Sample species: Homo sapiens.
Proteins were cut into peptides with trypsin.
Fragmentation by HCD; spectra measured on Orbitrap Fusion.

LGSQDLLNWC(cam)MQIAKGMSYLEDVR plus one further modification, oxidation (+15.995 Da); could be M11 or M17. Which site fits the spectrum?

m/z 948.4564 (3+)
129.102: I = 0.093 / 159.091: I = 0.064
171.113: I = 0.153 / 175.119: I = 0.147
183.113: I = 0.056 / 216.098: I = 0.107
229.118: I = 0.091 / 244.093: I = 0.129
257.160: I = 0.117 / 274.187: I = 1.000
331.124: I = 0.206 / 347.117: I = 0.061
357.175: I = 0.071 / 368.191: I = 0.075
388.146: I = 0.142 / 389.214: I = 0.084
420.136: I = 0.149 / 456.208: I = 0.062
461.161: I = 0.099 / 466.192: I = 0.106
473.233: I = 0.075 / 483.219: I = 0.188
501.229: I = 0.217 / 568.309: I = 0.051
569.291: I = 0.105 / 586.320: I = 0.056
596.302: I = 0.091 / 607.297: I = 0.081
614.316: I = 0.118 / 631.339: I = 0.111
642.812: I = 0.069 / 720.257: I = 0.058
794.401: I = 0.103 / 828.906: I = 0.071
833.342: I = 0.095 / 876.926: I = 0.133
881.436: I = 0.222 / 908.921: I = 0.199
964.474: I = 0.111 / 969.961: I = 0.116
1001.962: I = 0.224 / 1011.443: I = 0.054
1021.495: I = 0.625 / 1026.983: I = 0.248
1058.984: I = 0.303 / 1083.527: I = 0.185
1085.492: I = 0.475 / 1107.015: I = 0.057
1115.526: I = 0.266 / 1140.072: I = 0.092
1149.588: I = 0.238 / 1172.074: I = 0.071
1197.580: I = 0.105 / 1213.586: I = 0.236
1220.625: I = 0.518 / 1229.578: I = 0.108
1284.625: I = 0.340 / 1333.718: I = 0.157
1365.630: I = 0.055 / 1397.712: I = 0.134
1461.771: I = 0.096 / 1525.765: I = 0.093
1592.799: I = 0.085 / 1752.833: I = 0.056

Modification at M17 explains y9 at 1085.492, y10 at 1213.586 and y12 at 1397.712; modification at M11 does not. The peptide is LGSQDLLNWC(cam)MQIAKGM(ox)SYLEDVR, with the modification on M17.

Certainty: 99%
Identified fragments:
ion	m/z
imm. W	159.091
b2	171.113
y1	175.119
int(SQ)	216.098
int(DL)	229.118
int(QD)	244.093
y2-NH3	257.160
y2	274.187
int(SQD)	331.124
int(WC(cam))	347.117
int(QDL)	357.175
b4-H2O	368.191
int(GSQD)	388.146
y3	389.214
int(C(cam)MQ)	420.136
int(NWC(cam))	461.161
a5	473.233
b5-H2O	483.219
b5	501.229
a6	586.320
b6-H2O	596.302
y10++	607.297
b6	614.316
y5	631.339
y11++	642.812
y6	794.401
y14++	828.906
y15-CH4SO++	876.926
y7	881.436
y15++	908.921
y8-CH4SO	964.474
y16-CH4SO++	969.961
y16++	1001.962
y8-NH3	1011.443
y9-CH4SO	1021.495
y17-CH4SO++	1026.983
y17++	1058.984
y18-CH4SO++	1083.527
y9	1085.492
b19++	1107.015
y18++	1115.526
y19-CH4SO++	1140.072
y10-CH4SO	1149.588
y19++	1172.074
y20-CH4SO++	1197.580
y10	1213.586
y11-CH4SO	1220.625
y20++	1229.578
y11	1284.625
y12-CH4SO	1333.718
y23++	1365.630
y12	1397.712
y13-CH4SO	1461.771
y13	1525.765
y14-CH4SO	1592.799
y15-CH4SO	1752.833